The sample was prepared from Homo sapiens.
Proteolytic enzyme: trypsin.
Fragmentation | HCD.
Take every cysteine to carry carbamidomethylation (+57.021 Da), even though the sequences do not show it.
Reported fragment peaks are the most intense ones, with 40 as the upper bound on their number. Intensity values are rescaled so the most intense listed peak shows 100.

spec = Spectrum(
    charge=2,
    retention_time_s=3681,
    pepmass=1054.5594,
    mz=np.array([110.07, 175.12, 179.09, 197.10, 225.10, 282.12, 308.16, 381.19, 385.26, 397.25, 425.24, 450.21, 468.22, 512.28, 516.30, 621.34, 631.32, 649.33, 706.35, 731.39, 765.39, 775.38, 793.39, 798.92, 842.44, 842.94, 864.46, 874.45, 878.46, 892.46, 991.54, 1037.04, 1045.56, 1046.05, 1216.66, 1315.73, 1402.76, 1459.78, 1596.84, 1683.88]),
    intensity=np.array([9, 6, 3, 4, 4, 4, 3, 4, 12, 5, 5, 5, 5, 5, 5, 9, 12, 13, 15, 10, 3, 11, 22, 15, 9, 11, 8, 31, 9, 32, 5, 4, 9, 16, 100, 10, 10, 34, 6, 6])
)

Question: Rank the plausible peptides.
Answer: (pyro)-QTLVSHGSVPQLFSQMPIR
Reliability: 99%

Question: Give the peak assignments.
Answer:
imm. H: 110.07
y1: 175.12
internal-SH-CO: 197.10
internal-SH: 225.10
internal-SHG: 282.12
b3-H2O: 308.16
internal-VSHG: 381.19
y3: 385.26
a4: 397.25
b4: 425.24
b5: 512.28
y4: 516.30
a6: 621.34
b6-H2O: 631.32
b6: 649.33
b7: 706.35
y6: 731.39
a8: 765.39
b8-H2O: 775.38
b8: 793.39
y14++: 798.92
y15++: 842.44
y15++ M+1: 842.94
a9: 864.46
b9-H2O: 874.45
y7: 878.46
b9: 892.46
y8: 991.54
precursor-H2O++: 1045.56
precursor-NH3++: 1046.05
y10: 1216.66
y11: 1315.73
y12: 1402.76
y13: 1459.78
y14: 1596.84
y15: 1683.88

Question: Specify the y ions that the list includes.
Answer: y1, y3, y4, y6, y7, y8, y10, y11, y12, y13, y14 and y15.

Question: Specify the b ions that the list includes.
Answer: b4, b5, b6, b7, b8 and b9.